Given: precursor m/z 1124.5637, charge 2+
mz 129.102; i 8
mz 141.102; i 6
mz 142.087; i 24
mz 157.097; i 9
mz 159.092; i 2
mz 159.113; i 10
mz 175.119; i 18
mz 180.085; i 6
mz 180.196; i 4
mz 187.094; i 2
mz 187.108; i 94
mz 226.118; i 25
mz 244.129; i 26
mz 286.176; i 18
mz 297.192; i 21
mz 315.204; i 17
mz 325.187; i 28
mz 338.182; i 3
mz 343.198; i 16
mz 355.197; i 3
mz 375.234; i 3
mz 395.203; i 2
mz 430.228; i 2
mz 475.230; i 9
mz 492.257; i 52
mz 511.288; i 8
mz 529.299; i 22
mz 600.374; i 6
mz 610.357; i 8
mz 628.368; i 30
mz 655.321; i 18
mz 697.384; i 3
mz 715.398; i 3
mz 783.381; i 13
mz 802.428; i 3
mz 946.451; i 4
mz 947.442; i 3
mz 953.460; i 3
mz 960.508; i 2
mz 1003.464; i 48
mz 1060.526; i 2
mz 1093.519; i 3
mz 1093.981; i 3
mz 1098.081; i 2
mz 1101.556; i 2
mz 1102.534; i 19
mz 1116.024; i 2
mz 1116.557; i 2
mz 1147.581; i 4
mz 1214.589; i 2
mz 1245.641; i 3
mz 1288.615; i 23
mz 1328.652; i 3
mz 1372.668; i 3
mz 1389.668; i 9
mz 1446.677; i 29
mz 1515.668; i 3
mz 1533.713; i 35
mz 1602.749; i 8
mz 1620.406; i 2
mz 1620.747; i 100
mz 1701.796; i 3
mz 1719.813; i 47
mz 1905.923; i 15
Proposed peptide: VGSVK[Carboxymethyl]VSSGTWVGYQYPGYR
How sure: more likely than not
Alternatives: none found
Annotation:
y1: 175.119
y2: 338.182
y3: 395.203
y4: 492.257
y5: 655.321
y6: 783.381
y7: 946.451
y8: 1003.464
y9: 1102.534
y10: 1288.615
y11: 1389.668
y12: 1446.677
y13: 1533.713
y14: 1620.747
y15: 1719.813
y16: 1905.923
y16++: 953.460
b2: 157.097
b3: 244.129
b4: 343.198
b5: 529.299
b6: 628.368
b7: 715.398
b8: 802.428
b10: 960.508
b12: 1245.641
y4-NH3: 475.230
y14-H2O: 1602.749
y15-H2O: 1701.796
b3-H2O: 226.118
b4-H2O: 325.187
b5-H2O: 511.288
b6-H2O: 610.357
b7-H2O: 697.384
a2: 129.102
a4: 315.204
a6: 600.374
int SV-CO: 159.113
int SV: 187.108
int VK[Carboxymethyl]: 286.176
int GSVK[Carboxymethyl]: 430.228
imm. W: 159.092

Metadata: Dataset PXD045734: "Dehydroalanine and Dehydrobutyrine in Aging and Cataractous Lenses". The sample under study is from Homo sapiens. Experimental condition: material: lens fiber cells; extract: urea-insoluble fraction; lens region: outer nucleus. The sample was digested using trypsin. Instrument: Q Exactive, HCD.